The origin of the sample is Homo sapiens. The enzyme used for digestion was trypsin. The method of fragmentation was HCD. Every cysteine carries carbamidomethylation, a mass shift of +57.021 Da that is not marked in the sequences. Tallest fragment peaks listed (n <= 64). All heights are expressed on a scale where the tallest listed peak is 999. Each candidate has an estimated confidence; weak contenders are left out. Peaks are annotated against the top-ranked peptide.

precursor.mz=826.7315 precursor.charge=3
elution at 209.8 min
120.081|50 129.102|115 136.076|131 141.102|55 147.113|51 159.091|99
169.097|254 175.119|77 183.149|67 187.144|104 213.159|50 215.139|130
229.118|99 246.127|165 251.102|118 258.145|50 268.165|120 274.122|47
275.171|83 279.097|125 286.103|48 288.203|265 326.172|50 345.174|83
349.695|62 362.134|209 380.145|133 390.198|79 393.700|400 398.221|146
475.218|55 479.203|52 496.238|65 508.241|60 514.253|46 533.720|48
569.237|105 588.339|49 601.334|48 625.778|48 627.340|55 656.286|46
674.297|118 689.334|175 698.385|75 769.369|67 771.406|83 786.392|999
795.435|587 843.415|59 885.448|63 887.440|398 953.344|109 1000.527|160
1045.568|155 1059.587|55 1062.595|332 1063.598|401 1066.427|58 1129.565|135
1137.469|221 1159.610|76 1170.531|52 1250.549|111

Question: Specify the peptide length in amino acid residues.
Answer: Its length is 23 residues.

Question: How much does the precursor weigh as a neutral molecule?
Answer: 2477.173 Da, obtained as 3 × (m/z − 1.00728).

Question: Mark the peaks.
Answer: 136.076 [imm. Y] | 175.119 [y1] | 251.102 [a2] | 279.097 [b2] | 345.174 [y6^2+] | 393.700 [y7^2+] | 479.203 [y4] | 689.334 [y6] | 769.369 [y7-17] | 786.392 [y7] | 887.440 [y8] | 953.344 [b9] | 1000.527 [y9] | 1066.427 [b10] | 1129.565 [y10] | 1137.469 [b11] | 1250.549 [b12]

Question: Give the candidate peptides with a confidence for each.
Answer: YN[Deamidated]SATEGNDIALVEITPPISCGR (confidence 98%)

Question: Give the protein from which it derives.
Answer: Acrosin (ACR, P10323), residues 134 to 156.

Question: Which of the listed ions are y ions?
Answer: y1, y4, y6, y7, y8, y9 and y10.

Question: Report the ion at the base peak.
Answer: The peak at m/z 786.392 belongs to y7, i.e. the last 7 residues (PPISCGR), charge 1+.